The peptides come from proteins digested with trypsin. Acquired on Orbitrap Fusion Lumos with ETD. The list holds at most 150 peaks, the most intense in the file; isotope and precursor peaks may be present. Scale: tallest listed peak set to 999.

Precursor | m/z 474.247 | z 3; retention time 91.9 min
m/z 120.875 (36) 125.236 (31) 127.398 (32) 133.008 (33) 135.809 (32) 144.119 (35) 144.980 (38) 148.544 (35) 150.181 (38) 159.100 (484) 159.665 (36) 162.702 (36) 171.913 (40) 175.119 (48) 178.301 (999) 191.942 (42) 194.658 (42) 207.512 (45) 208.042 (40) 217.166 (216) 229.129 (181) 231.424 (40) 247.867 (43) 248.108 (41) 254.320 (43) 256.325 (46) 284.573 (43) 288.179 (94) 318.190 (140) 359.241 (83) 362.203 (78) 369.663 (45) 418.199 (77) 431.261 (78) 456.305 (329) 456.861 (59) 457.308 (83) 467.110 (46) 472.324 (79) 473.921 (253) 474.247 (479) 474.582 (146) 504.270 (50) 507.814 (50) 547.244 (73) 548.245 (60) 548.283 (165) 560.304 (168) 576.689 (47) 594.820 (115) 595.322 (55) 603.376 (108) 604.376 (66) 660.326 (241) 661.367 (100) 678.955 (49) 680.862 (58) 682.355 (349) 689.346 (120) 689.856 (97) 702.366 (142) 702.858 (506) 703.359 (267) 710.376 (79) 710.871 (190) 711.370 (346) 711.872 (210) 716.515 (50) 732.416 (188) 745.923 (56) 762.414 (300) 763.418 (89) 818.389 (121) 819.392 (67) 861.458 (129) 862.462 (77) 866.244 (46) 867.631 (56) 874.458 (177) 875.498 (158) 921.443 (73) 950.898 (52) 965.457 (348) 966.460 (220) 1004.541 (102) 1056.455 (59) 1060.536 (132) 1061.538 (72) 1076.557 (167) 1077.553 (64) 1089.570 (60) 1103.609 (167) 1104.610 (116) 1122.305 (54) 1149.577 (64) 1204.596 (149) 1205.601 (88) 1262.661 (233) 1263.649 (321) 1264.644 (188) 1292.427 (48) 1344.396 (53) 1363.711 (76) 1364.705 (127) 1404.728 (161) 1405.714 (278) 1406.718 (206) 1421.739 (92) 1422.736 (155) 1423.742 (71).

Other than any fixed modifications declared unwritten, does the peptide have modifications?
Yes, it carries carbamidomethylation on C10.

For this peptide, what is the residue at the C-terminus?
R (arginine).

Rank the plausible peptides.
DTKWLTLEVC[+57.0215]R [very strong]

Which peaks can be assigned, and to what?
175.119 [y(1)]; 1076.557 [y(8)]; 159.100 [z(1)]; 418.199 [z(3)]; 547.244 [z(4)]; 660.326 [z(5)]; 874.458 [z(7)]; 1060.536 [z(8)]; 594.820 [z(9)++]; 362.203 [c(3)]; 548.283 [c(4)]; 661.367 [c(5)]; 762.414 [c(6)]; 875.498 [c(7)]; 1004.541 [c(8)]; 1103.609 [c(9)]; 1263.649 [c(10)]; 1061.538 [z(8)+H]; 474.247 [parent+++]; 710.871 [parent++]; 474.582 [parent+++ 13C]; 595.322 [z(9)++ 13C]; 763.418 [c(6) 13C]; 1077.553 [y(8) 13C]; 1104.610 [c(9) 13C]; 1264.644 [c(10) 13C]

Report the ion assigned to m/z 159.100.
mz=159.100; ion=z(1); description=the last residue (R), charge 1+

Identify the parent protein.
Muscleblind-like protein 1 (MBNL1, Q9NR56), residues 10 to 20; the same sequence is also encoded elsewhere (other genes: 2).